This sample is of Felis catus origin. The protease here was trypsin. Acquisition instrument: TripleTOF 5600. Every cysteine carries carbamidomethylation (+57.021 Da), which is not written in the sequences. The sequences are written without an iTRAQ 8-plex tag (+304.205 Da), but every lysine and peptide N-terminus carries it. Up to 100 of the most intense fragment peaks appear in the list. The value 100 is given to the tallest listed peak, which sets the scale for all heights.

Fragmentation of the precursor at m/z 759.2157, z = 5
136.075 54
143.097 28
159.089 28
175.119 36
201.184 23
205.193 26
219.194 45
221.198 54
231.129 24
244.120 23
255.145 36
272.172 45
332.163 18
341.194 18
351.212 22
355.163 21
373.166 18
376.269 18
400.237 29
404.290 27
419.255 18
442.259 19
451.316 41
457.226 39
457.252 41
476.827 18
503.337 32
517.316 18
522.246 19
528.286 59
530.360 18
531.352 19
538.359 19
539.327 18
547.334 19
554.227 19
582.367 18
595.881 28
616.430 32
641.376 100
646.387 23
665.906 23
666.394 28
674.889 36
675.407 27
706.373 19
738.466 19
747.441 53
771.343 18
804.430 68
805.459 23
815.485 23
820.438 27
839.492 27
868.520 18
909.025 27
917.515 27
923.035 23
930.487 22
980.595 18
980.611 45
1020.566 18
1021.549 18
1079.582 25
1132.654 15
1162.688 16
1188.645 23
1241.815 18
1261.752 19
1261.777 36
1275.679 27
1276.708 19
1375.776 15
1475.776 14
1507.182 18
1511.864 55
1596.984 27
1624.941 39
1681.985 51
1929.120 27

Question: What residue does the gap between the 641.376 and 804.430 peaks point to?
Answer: It works out to 163.054, which fits tyrosine (Y) (residue mass 163.063).

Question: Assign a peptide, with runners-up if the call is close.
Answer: {"KNEPLASYLGYTVNSATVSGDVLYIAGQPR": "99%"}

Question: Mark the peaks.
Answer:
imm(Y)	136.075
y1	175.119
y2-NH3	255.145
y2	272.172
y3	400.237
y4	457.252
y5	528.286
b4++	539.327
b5++	595.881
y6	641.376
b7-H2O++	665.906
b7-NH3++	666.394
b8-H2O++	747.441
y7	804.430
y8	917.515
b11++	923.035
b3	980.595
y11	1188.645
b6	1261.777
y12	1275.679
y14	1475.776
b8	1511.864
b9	1624.941
b10	1681.985

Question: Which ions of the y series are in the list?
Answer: y1, y2, y3, y4, y5, y6, y7, y8, y11, y12 and y14.